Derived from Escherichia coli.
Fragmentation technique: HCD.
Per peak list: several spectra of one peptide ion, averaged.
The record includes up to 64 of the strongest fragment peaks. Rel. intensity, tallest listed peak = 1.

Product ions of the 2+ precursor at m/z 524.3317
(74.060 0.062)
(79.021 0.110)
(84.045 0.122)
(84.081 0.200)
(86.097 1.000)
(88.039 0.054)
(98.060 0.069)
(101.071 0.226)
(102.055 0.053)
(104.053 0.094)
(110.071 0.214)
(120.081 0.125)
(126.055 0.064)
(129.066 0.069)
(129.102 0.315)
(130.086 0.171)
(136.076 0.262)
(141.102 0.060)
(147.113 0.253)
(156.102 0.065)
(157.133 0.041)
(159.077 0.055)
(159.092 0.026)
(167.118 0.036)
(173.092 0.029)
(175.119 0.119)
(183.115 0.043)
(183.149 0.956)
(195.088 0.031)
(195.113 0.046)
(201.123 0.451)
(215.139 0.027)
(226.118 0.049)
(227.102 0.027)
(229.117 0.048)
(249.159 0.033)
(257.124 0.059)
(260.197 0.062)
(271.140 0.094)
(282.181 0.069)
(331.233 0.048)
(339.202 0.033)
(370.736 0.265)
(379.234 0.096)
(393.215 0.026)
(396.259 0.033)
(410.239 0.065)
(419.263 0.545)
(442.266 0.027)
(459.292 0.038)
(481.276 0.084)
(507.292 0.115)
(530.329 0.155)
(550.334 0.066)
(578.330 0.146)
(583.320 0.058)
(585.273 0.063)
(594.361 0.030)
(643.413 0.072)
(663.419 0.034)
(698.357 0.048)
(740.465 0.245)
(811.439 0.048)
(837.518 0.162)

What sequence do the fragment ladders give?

The precursor is at m/z 524.3317, its charge is 2+, and its neutral mass is 1046.649 Da.

y series from the C-terminal end, starting value H2O + H+ (19.018):
y1 147.113: +128.095 = K
y2 260.197: +113.084 = L/I
y3 331.233: +71.036 = A
y4 459.292: +128.059 = Q
y5 530.329: +71.037 = A
y6 643.413: +113.084 = L/I
y7 740.465: +97.052 = P
y8 837.518: +97.053 = P
From: last y ion; to: whole peptide (MH+); difference: 210.14 = possibly L/I + P (order not shown)

Combined: [210.14 Da]PPLAQALK. These steps give only the mass of each gap. Leu and Ile weigh the same, so both are written L.

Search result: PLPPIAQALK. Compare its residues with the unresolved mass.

PL accounts for the 210.14 gap (calc. 210.137).
The whole peptide comes to 1046.649 Da, against 1046.649 measured.

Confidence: 99%
Annotated peaks:
147.113 y1
260.197 y2
331.233 y3
459.292 y4
530.329 y5
643.413 y6
740.465 y7
370.736 y7 2+
837.518 y8
419.263 y8 2+
129.102 y1-H2O
130.086 y1-NH3
442.266 y4-NH3
183.149 a2
167.118 int. PP-CO
195.113 int. PP
271.140 int. AQA
282.181 int. PIA
379.234 int. PPIA
410.239 int. PIAQ
481.276 int. PIAQA
507.292 int. PPIAQ
578.330 int. PPIAQA
594.361 int. PIAQAL
84.045 imm Q-NH3
84.081 imm K-NH3
86.097 imm L/I
101.071 imm Q